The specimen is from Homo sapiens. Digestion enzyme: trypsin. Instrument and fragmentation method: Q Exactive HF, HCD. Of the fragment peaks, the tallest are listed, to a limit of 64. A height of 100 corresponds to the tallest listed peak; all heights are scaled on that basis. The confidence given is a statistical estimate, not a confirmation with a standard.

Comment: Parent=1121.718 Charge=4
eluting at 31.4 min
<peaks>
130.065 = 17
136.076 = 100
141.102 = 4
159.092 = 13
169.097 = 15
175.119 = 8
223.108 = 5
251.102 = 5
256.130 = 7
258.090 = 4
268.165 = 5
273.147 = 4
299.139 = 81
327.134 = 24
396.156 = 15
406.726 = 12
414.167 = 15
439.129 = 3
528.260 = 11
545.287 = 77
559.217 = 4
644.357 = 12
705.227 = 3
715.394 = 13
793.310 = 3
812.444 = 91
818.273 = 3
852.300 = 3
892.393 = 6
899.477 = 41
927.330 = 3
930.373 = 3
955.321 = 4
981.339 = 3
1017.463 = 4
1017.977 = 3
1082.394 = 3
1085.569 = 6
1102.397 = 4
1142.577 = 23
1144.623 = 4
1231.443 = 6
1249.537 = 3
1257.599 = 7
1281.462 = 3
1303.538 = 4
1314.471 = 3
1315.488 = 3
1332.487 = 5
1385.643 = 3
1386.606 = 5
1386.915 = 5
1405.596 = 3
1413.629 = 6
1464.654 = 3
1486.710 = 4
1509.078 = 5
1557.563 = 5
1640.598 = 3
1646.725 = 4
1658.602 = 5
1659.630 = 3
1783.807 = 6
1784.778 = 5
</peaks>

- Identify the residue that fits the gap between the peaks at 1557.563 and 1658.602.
  The gap amounts to 101.039; the matching residue is threonine (T) at residue mass 101.048.

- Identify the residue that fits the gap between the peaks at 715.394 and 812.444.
  Peak-to-peak difference 97.050; matches proline (P), residue mass 97.053.

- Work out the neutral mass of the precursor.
  Result 4482.843 Da; calc: (m/z − 1.00728) × 4.

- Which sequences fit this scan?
  1. YYSYYC[Carbamidomethyl]DEHFETPSGSYWDHIHC[Carbamidomethyl]TQDGWSPAVPC[Carbamidomethyl]LR, probability 0.99

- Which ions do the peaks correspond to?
  136.08: immonium Y, 141.10: int PA-CO, 159.09: immonium W, 169.10: int PA, 175.12: y1+, 223.11: int YS-CO, 251.10: int YS, 256.13: int SPA, 258.09: int PC[Carbamidomethyl], 268.17: int PAV, 273.15: y4++, 299.14: a2+, 327.13: b2+, 396.16: b3-H2O+, 406.73: y7++, 414.17: b3+, 439.13: int YC[Carbamidomethyl]D, 528.26: y4-NH3+, 545.29: y4+, 559.22: b4-H2O+, 644.36: y5+, 715.39: y6+, 812.44: y7+, 892.39: y15++, 899.48: y8+, 1017.46: y17++, 1085.57: y9+, 1142.58: y10+, 1249.54: y20++, 1257.60: y11+, 1281.46: b9+, 1385.64: y12+, 1386.61: y34+++, 1413.63: y24++, 1486.71: y13+, 1557.56: b11+, 1640.60: b12-H2O+, 1646.73: y14+, 1658.60: b12+, 1783.81: y15+

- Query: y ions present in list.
  y1, y4, y5, y6, y7, y8, y9, y10, y11, y12, y13, y14, y15, y17, y20, y24 and y34.

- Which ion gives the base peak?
  mz=136.076; ion=immonium Y; description=the immonium ion of tyrosine

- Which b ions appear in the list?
  b2, b3, b9, b11 and b12.